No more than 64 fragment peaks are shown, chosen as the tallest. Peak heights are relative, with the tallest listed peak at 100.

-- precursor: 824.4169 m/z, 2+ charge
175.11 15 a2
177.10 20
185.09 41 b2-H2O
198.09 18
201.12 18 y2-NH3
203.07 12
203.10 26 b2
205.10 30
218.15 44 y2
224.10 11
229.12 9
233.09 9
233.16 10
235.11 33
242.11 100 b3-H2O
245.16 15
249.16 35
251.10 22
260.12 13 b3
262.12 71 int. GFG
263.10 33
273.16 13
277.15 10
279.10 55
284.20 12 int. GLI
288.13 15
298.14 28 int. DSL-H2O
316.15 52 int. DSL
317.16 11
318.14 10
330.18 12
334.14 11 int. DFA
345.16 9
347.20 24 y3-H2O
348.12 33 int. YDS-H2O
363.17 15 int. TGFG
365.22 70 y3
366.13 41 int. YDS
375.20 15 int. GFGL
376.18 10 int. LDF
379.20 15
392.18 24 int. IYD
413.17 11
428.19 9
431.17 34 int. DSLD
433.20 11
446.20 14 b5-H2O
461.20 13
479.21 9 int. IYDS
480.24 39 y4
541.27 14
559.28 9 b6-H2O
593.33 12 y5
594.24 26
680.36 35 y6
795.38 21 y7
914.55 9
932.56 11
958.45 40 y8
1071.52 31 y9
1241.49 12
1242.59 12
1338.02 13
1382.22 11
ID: TTGFGLIYDSLDFAK
Confidence: 0.99
Modifications: none
Formula: C77H114N16O24
Matched intensity: 62%
Bonds covered: 10 of 14
Protein: Small ribosomal subunit protein eS24 (MGAL_10B046296, A0A8B6BL09)
Protein positions: 71-85
Protein's organism: Mytilus galloprovincialis
Order not shown by the fragments: F4-L6, A14-K15

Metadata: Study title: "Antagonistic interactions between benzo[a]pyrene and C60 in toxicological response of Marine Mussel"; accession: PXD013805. Sample from Mytilus galloprovincialis. Conditions of this sample: material: digestive gland. The proteins were cleaved with trypsin. These spectra were measured on LTQ Orbitrap Velos.